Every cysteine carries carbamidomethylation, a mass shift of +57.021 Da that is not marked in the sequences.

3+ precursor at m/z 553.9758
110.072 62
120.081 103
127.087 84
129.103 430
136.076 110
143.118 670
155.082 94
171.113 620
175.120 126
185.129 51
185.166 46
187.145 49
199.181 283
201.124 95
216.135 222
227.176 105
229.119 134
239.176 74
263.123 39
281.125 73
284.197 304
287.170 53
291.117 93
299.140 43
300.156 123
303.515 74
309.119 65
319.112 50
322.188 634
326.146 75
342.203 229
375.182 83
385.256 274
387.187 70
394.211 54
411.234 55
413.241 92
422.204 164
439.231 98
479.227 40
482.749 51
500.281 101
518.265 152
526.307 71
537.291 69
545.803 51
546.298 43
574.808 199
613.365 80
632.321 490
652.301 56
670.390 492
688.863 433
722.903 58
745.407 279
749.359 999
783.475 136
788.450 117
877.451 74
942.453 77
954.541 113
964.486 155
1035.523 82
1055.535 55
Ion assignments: 120.08 immonium F; 143.12 a2; 171.11 b2; 175.12 y1; 185.13 int LA; 199.18 int II-CO; 201.12 int ID-CO; 216.14 int SK; 227.18 int II; 229.12 int ID; 284.20 b3; 287.17 int ASK; 300.16 int DLA; 322.19 y2; 342.20 int IID; 375.18 y7(2+); 387.19 int DLAS; 413.24 int IDLA; 439.23 y8(2+); 482.75 y9(2+); 518.27 y10(2+); 574.81 y11(2+); 632.32 y12(2+); 652.30 y6; 688.86 y13(2+); 745.41 y14(2+); 749.36 y7; 877.45 y8; 964.49 y9; 1035.52 y10
Leading candidate: AVIIDLASKPGGTDFR (99%)
Elemental formula: C74H122N20O23
Monoisotopic mass: 1658.8992 Da
Intensity explained: 67%
Bonds covered: 11 of 15
Probably co-isolated: GPGNLGLDPLR/2 at m/z 554.81, with 155.08 b2; 326.15 b4; 385.26 y3; 500.28 y4; 613.37 y5; 670.39 y6; 783.48 y7; 954.54 y9

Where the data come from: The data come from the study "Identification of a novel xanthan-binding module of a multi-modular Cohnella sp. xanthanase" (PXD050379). The biological source of the sample is Cohnella sp. The sample: strain: 56 VKM B-36720; genome: JAZDQE000000000; material: culture supernatant (secretome); extract: in-gel tryptic digest. Digest: trypsin. Instrument = Q Exactive HF; fragmentation = HCD.